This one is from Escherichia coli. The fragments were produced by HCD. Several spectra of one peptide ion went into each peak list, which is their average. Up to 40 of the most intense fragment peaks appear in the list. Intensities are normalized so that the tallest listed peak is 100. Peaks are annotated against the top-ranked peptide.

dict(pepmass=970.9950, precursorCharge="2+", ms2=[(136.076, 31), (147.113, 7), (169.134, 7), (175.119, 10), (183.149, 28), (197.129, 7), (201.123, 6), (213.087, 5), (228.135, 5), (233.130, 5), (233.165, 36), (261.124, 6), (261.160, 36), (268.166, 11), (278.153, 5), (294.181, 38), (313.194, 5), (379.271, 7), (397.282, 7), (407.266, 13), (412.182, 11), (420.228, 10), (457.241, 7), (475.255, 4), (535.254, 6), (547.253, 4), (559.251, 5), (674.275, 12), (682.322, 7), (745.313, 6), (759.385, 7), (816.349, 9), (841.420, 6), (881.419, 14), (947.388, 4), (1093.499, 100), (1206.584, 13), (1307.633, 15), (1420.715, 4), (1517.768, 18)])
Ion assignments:
* 147.11 = y1
* 278.15 = y2
* 420.23 = y4
* 535.25 = y5
* 682.32 = y6
* 881.42 = y8
* 1093.50 = y10
* 547.25 = y10²⁺
* 1206.58 = y11
* 1307.63 = y12
* 1420.72 = y13
* 1517.77 = y14
* 759.39 = y14²⁺
* 261.16 = b2
* 261.12 = y2-NH3
* 233.17 = a2
* 213.09 = int. PD
* 412.18 = int. PDAQ
* 475.26 = int. YPLT
* 559.25 = int. PDAQF
* 674.28 = int. PDAQFD
* 136.08 = immonium Y
Assignment: FLYPLTIPDAQFDAAMK
Confidence: high
Modifications: none; Theoretical neutral mass: 1939.9754 Da; Intensity explained: 66%; Source protein: 4-aminobutyrate aminotransferase PuuE (puuE, P50457); Position in protein: 397-413; Taxon: Escherichia coli; Order not shown by the fragments: F1-L2, P8-D9, A10-Q11